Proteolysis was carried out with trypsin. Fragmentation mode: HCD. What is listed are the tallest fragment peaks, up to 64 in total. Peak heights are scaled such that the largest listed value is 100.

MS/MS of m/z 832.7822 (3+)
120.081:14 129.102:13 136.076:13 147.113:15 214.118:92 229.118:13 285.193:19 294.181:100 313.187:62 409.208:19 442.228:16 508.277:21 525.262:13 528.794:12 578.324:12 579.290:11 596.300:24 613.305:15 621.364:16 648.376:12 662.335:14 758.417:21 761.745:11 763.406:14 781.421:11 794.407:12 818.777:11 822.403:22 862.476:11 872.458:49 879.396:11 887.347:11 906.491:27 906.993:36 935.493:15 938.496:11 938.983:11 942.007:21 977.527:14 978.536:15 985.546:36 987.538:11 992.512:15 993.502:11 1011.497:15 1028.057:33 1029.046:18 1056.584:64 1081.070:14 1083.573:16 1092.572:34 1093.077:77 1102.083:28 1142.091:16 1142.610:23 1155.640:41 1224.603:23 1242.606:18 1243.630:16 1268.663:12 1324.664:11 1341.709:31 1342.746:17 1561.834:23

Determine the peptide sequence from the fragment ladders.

The precursor at m/z 832.7822, charge 3+, has a neutral mass of 2495.325 Da.

Take water plus a proton (19.018) as the start and read the y series from the C-terminus:
y1 147.113: +128.095 = K
y2 294.181: +147.068 = F
y3 409.208: +115.027 = D
y4 508.277: +99.069 = V
y5 621.364: +113.087 = L/I
y6 758.417: +137.053 = H
y7 872.458: +114.041 = N
y8 985.546: +113.088 = L/I
y9 1056.584: +71.038 = A
y10 1155.640: +99.056 = V
y ion 1561.834: +406.194 = a gap that this step does not resolve
Gap from the last y ion to MH+: 934.50 = a gap that this step does not resolve

b ions in order from the N-terminus, measured from a proton (1.007):
b2 214.118: +213.111 = a gap that fits G + R, or N + V (order open)
b3 313.187: +99.069 = V
b4 442.228: +129.041 = E
b ion 822.403: +380.175 = a gap that this step does not resolve
b ion 935.493: +113.090 = L/I
b ion 992.512: +57.019 = G
b ion 1242.606: +250.094 = a gap that fits S + Y (order open)

Joining the ladders at b 1242.606 and y 1155.640: 99.09 = V

Sequence with mass gaps: [213.111]VE[380.175]LG[250.094]VVALNHLVDFK. I and L are not distinguished.

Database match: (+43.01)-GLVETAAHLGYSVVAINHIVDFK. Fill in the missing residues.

(+43.01)-GL weighs 213.111, for the gap of 213.111.
TAAH weighs 380.181, for the gap of 380.175.
YS weighs 250.095, for the gap of 250.094.
Peptide mass: 2495.317 Da (calculated).

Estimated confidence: almost certain, 99%
Peak annotations:
  120.081 Imm-F
  129.102 y1-18
  136.076 Imm-Y
  147.113 y1
  214.118 b2
  229.118 int. VE
  285.193 a3
  294.181 y2
  313.187 b3
  409.208 y3
  442.228 b4
  508.277 y4
  525.262 b5-18
  528.794 y9^2
  578.324 y10^2
  596.300 b6-18
  621.364 y5
  662.335 b13-18^2
  758.417 y6
  761.745 y21^3
  781.421 y14^2
  822.403 b8
  872.458 y7
  906.491 y16^2
  906.993 y16^2 iso1
  935.493 b9
  938.496 b18^2
  942.007 y17^2
  977.527 y18^2
  985.546 y8
  992.512 b10
  1028.057 y19^2
  1056.584 y9
  1083.573 y20-18^2
  1092.572 y20^2
  1093.077 b21-18^2
  1102.083 b21^2
  1142.091 y21^2
  1155.640 y10
  1224.603 b12-18
  1242.606 b12
  1561.834 y14